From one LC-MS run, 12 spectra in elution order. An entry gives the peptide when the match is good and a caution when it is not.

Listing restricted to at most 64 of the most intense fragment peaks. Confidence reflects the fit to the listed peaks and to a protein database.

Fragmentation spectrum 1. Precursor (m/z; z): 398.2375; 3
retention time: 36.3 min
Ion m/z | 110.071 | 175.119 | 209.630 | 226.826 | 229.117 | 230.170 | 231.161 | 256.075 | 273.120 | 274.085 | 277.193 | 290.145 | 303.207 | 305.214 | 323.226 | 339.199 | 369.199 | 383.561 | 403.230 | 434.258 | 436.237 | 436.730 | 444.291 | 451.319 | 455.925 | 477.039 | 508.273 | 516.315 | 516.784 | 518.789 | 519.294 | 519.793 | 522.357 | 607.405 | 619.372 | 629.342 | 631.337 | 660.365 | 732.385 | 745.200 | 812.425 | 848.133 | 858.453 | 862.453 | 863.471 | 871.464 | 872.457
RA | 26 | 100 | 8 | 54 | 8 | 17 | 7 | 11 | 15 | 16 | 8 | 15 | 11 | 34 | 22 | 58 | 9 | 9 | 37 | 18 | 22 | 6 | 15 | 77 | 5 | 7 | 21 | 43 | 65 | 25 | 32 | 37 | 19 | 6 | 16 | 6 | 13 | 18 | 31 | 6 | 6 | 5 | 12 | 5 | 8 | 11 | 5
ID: [TMTpro]-RTDIIDR
Reliability: probable, 95%
Precursor error: +0.9 ppm
Explained peaks: 175.119 = y1, 290.145 = y2, 403.230 = y3, 516.315 = y4, 631.337 = y5, 732.385 = y6, 231.161 = b1^2, 339.199 = b3^2, 273.120 = y2-17, 660.365 = b3-17, 305.214 = tag ion

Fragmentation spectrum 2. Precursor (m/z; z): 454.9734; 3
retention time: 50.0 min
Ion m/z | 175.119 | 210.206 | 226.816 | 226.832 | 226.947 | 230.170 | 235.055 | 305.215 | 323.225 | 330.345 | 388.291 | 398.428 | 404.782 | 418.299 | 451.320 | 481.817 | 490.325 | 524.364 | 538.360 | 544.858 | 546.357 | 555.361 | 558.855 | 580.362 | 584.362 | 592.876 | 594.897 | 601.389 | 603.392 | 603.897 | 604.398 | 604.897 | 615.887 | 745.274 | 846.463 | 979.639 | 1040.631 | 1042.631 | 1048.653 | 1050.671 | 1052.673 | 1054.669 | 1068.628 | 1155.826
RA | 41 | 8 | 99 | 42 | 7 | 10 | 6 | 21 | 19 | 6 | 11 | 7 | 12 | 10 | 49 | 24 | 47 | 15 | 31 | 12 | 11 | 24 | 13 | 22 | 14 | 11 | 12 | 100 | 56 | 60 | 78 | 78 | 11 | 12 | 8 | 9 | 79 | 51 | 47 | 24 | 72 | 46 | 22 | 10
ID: [TMTpro]-AK[TMTpro]PGLLR
Reliability: possible, 55%
Explained peaks: 175.119 = y1, 555.361 = y5, 404.782 = b2^2, 481.817 = b4^2, 538.360 = b5^2, 594.897 = b6^2, 305.215 = tag ion

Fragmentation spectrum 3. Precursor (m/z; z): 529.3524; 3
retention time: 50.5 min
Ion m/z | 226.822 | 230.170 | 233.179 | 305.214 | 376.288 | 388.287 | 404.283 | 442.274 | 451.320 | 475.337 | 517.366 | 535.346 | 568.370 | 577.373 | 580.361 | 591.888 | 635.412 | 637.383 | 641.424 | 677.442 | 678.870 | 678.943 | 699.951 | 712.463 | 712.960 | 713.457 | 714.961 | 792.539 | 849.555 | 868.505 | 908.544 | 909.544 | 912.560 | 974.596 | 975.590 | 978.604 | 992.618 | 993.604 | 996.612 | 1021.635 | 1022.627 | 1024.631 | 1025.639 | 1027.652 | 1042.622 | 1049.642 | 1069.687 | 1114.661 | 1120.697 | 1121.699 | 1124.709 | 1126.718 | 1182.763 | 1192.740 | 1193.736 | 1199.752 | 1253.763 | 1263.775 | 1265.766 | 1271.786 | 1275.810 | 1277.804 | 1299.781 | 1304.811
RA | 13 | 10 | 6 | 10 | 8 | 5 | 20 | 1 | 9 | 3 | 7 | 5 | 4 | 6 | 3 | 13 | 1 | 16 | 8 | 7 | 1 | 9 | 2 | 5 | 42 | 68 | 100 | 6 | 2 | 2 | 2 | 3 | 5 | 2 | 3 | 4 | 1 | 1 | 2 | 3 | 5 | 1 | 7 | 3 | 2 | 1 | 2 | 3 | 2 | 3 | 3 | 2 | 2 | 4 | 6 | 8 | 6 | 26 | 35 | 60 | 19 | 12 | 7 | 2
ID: no confident match

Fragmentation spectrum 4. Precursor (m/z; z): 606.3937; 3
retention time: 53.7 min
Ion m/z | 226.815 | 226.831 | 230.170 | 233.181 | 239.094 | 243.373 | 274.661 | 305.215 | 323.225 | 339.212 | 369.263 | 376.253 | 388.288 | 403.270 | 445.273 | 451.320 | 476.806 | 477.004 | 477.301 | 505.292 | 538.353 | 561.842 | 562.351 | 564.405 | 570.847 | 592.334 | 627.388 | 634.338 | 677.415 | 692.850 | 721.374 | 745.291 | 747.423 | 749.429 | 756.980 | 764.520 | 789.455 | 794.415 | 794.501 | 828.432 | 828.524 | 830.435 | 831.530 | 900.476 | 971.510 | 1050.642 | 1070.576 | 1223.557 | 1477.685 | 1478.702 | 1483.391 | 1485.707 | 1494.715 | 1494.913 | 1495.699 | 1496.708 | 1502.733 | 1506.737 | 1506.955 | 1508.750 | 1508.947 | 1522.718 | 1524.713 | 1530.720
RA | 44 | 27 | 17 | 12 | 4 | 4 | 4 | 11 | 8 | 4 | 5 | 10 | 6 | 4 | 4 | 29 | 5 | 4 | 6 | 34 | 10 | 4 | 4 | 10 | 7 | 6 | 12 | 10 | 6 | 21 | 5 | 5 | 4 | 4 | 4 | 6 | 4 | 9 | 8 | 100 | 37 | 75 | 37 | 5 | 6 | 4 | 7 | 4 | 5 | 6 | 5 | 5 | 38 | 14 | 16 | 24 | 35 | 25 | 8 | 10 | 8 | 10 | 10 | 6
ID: [TMTpro]-K[TMTpro]TNTSLLK[TMTpro]
Reliability: probable, 85%
Precursor error: -0.6 ppm
Explained peaks: 451.320 = y1, 564.405 = y2, 764.520 = y4, 369.263 = b1^2, 476.806 = b3^2, 570.847 = b5^2, 627.388 = b6^2, 561.842 = b5-18^2, 305.215 = tag ion

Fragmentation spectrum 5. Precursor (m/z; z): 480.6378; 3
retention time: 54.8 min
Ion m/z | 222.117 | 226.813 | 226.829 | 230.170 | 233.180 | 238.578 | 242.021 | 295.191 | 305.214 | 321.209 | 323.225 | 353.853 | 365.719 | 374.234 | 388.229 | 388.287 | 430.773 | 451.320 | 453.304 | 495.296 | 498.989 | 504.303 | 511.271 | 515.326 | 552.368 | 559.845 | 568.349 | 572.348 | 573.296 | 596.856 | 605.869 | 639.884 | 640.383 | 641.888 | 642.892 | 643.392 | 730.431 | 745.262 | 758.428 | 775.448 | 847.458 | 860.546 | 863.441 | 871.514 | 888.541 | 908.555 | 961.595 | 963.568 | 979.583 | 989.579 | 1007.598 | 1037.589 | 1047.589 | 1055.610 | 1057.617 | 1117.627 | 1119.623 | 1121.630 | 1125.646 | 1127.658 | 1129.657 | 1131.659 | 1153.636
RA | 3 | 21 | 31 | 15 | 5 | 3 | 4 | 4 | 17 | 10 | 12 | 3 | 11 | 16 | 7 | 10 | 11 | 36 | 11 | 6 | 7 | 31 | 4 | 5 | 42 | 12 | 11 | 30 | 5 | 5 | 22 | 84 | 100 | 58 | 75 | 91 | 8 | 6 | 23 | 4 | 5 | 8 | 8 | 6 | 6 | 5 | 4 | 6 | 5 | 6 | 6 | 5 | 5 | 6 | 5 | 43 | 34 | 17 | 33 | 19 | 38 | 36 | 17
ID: [TMTpro]-RAGWLTK[TMTpro]
Reliability: probable, 90%
Precursor error: +0.7 ppm
Explained peaks: 451.320 = y1, 552.368 = y2, 908.555 = y5, 979.583 = y6, 295.191 = b3^2, 775.448 = b4, 388.229 = b4^2, 888.541 = b5, 989.579 = b6, 495.296 = b6^2, 961.595 = y6-18, 515.326 = b2-17, 572.348 = b3-17, 758.428 = b4-17, 871.514 = b5-17, 860.546 = a5, 305.214 = tag ion

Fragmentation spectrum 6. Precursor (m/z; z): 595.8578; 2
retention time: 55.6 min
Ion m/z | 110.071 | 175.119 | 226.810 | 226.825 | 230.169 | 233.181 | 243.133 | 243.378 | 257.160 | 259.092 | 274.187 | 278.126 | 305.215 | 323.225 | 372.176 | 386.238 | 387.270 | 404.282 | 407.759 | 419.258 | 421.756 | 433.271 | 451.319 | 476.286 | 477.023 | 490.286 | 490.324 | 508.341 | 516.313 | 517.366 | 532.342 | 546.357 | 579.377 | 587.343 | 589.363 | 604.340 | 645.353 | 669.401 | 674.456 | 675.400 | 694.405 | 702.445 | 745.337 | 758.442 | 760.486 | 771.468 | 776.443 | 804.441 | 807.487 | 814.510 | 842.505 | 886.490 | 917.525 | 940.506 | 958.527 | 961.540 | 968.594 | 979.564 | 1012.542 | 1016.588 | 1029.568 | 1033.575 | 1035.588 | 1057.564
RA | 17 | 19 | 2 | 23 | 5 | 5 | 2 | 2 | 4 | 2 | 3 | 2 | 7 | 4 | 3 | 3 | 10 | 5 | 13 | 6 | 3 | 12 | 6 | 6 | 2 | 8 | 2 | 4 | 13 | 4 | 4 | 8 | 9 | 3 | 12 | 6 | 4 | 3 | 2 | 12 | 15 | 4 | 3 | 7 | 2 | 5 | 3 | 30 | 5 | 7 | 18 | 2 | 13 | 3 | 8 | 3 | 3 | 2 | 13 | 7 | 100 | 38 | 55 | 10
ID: [TMTpro]-QIEELVR
Reliability: possible, 60%
Competing matches: [TMTpro]-QIEEIVR, unlikely, 35%
I/L variants: identical fragment masses.
Explained peaks (top candidate): 175.119 = y1, 274.187 = y2, 387.270 = y3, 516.313 = y4, 645.353 = y5, 758.442 = y6, 433.271 = b1, 546.357 = b2, 675.400 = b3, 804.441 = b4, 917.525 = b5, 1016.588 = b6, 257.160 = y2-17, 776.443 = a4, 587.343 = precursor-17^2, 372.176 = internal-IEE, 305.215 = tag ion

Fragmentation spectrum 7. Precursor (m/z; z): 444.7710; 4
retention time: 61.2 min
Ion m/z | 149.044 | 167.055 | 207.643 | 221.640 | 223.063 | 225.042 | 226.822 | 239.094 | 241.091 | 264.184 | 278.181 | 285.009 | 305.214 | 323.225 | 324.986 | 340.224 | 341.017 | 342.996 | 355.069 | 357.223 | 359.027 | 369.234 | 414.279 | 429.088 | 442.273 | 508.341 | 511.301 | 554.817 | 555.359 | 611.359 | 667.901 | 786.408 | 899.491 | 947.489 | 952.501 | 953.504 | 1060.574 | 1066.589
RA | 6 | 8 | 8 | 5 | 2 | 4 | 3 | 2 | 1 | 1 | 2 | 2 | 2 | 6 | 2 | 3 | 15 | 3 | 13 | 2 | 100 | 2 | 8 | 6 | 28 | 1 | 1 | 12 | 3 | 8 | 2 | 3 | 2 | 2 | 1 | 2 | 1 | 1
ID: no peptide assigned

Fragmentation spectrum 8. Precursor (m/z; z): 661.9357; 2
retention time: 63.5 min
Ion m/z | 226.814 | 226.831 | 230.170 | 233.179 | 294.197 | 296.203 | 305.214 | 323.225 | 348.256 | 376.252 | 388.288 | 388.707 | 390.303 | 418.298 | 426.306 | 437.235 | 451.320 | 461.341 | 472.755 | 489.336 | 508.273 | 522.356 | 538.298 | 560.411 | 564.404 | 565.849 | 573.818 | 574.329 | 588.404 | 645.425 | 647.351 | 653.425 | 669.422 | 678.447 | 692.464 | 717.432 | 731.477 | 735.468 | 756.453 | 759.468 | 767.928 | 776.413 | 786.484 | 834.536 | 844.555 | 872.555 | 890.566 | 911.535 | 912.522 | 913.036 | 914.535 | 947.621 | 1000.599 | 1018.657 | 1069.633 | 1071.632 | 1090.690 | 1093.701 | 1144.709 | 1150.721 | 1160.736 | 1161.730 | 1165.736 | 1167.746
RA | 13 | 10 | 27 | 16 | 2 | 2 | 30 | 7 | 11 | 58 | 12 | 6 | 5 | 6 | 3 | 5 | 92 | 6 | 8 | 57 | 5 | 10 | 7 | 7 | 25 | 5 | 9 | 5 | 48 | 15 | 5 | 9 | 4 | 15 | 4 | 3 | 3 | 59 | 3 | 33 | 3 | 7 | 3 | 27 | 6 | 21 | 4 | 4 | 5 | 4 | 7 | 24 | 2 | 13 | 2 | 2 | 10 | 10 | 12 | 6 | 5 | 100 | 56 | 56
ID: [TMTpro]-ALVGNLK[TMTpro]
Reliability: probable, 85%
Precursor error: -0.8 ppm
Explained peaks: 451.320 = y1, 564.404 = y2, 678.447 = y3, 735.468 = y4, 834.536 = y5, 947.621 = y6, 376.252 = b1, 489.336 = b2, 588.404 = b3, 645.425 = b4, 759.468 = b5, 872.555 = b6, 348.256 = a1, 461.341 = a2, 560.411 = a3, 731.477 = a5, 844.555 = a6, 653.425 = precursor-17^2, 305.214 = tag ion

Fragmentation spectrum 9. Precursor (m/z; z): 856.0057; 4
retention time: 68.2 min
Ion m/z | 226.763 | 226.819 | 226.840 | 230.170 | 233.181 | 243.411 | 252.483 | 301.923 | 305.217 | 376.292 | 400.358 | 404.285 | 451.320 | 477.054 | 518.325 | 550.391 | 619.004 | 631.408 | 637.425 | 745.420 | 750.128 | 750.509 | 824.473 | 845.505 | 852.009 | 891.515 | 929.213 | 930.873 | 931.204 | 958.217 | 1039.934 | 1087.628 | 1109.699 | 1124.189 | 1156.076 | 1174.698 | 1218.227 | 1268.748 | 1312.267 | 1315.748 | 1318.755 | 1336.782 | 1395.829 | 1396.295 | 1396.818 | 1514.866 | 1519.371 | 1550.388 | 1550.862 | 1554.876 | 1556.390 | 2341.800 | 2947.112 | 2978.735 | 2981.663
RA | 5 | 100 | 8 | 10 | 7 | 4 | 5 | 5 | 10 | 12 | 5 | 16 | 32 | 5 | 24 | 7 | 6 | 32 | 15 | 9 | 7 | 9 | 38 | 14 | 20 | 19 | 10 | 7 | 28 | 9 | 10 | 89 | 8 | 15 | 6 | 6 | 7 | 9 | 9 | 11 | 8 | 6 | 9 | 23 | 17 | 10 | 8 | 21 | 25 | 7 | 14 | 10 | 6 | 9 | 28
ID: [TMTpro]-VNLPASTSTPQPRPEK[TMTpro]PVYLSVK[TMTpro]
Reliability: probable, 90%
Precursor error: -0.7 ppm
Explained peaks: 451.320 = y1, 550.391 = y2, 637.425 = y3, 750.509 = y4, 1109.699 = y7, 1395.829 = y20^2, 930.873 = y20^3, 404.285 = b1, 518.325 = b2, 631.408 = b3, 376.292 = a1, 305.217 = tag ion

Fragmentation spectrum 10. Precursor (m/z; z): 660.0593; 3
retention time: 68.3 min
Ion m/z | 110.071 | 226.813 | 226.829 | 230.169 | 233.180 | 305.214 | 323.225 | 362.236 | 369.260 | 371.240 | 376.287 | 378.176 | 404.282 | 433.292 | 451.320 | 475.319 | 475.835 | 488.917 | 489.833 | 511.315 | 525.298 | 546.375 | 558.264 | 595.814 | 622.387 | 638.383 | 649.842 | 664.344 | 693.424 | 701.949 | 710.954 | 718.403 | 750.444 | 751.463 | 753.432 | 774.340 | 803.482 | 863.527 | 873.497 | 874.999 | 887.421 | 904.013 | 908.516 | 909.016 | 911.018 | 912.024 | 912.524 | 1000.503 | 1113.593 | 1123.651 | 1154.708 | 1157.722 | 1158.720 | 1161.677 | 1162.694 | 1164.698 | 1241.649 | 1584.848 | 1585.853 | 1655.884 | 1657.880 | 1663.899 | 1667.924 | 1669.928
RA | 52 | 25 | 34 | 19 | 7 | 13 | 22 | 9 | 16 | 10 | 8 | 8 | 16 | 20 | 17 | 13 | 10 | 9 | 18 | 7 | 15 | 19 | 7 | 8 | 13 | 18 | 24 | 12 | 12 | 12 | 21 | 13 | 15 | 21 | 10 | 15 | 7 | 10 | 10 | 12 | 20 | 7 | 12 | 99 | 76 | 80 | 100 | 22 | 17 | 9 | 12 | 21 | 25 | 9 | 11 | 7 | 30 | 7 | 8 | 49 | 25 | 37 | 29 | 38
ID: [TMTpro]-K[TMTpro]QIEGMTMK[TMTpro]
Reliability: possible, 45%
Explained peaks: 451.320 = y1, 1000.503 = y6, 1113.593 = y7, 1241.649 = y8, 369.260 = b1^2, 433.292 = b2^2, 489.833 = b3^2, 305.214 = tag ion

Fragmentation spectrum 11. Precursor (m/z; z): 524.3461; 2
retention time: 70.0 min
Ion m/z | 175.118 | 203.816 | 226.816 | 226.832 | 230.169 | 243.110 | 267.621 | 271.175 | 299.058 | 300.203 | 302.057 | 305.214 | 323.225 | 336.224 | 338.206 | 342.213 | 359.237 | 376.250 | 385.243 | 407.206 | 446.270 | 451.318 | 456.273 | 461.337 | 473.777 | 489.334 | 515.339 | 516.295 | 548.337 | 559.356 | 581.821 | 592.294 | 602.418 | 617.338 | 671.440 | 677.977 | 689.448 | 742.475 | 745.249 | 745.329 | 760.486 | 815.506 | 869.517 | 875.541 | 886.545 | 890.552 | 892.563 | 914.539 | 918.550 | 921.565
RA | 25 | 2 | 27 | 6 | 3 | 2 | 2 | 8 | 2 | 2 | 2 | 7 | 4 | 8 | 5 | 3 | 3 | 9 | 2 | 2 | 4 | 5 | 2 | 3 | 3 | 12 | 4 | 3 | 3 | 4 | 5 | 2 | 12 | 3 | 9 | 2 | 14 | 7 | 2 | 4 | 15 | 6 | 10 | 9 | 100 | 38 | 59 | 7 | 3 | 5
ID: [TMTpro]-AILSALR
Reliability: probable, 85%
Precursor error: +0.4 ppm
Explained peaks: 175.118 = y1, 359.237 = y3, 446.270 = y4, 559.356 = y5, 376.250 = b1, 489.334 = b2, 602.418 = b3, 689.448 = b4, 760.486 = b5, 271.175 = y2-17, 342.213 = y3-17, 671.440 = b4-18, 742.475 = b5-18, 461.337 = a2, 515.339 = precursor-18^2, 385.243 = internal-ILSA, 305.214 = tag ion

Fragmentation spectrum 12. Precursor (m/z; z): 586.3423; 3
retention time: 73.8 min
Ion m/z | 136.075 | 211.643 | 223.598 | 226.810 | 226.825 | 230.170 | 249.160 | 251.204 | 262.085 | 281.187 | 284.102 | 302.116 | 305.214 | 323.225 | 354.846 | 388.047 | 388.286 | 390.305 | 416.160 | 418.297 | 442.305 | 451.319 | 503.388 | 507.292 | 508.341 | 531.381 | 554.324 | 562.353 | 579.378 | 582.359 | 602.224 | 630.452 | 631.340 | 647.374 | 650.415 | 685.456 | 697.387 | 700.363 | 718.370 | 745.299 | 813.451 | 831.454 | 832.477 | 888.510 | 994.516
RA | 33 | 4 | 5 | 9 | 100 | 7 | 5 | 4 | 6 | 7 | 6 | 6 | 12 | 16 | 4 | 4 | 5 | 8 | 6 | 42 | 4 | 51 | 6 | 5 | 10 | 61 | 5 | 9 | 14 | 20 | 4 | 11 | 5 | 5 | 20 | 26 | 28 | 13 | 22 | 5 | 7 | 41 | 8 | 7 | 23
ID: [TMTpro]-YYSLYIAQK[TMTpro]
Reliability: confident, 98%
Precursor error: -0.3 ppm
Explained peaks: 451.319 = y1, 579.378 = y2, 650.415 = y3, 631.340 = b2, 718.370 = b3, 831.454 = b4, 994.516 = b5, 562.353 = y2-17, 700.363 = b3-18, 813.451 = b4-18, 136.075 = immonium Y, 305.214 = tag ion

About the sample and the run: The protease here was trypsin. Measurements were performed with Orbitrap Fusion Lumos as the instrument.